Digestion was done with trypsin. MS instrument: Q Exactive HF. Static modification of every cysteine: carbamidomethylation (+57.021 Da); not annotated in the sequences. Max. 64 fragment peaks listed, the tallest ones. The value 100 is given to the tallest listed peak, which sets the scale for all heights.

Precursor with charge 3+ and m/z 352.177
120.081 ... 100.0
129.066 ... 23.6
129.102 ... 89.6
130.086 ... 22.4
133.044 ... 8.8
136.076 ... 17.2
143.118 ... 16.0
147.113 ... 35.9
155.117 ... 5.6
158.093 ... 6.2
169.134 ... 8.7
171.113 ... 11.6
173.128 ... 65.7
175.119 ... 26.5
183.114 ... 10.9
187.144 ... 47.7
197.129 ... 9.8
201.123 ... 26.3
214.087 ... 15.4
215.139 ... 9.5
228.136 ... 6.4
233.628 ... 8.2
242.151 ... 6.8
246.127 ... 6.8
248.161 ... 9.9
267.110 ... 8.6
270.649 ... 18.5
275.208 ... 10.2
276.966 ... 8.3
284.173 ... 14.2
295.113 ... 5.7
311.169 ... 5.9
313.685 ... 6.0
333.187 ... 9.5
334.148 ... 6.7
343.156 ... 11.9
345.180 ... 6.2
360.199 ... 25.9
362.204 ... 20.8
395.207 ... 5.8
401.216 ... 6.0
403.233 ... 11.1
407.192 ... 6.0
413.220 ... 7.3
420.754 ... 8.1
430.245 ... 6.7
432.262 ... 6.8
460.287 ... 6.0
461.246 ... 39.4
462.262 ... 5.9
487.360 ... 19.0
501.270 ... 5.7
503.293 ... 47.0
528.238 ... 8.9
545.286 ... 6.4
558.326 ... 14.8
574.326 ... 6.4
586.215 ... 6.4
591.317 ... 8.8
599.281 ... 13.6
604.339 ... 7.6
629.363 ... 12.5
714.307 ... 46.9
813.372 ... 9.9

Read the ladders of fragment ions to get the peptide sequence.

Precursor m/z 352.177, charge 3+, neutral mass 1053.509 Da.

y series from the C-terminal end, starting value H2O + H+ (19.018):
y1 147.113: +128.095 = K
y2 284.173: +137.060 = H
y3 413.220: +129.047 = E
y4 528.238: +115.018 = D
y5 599.281: +71.043 = A
y6 714.307: +115.026 = D
y7 813.372: +99.065 = V
From the last y ion to the whole peptide (MH+): 241.14 = possibly L/I + Q (order not shown)

b series read N-terminus first; origin at a proton (1.007):
b2 171.113: +170.106 = possibly A + V, or G + L/I (order not shown)
b3 242.151: +71.038 = A

Result: <gap 170.106>AVDADEHK, incomplete where a mass is shown.

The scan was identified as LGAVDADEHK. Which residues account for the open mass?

170.106: LG, 170.106 by calculation
The whole peptide comes to 1053.509 Da, against 1053.509 measured.

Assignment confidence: 0.99
Assigned peaks: y1-H2O 129.102, y6 714.307, y1 147.113, y1-NH3 130.086, a2 143.118, y2 284.173, y5 599.281, b2 171.113, y7 813.372, y4 528.238, y3 413.220, b3 242.151, y7++ 407.192, y3-H2O 395.207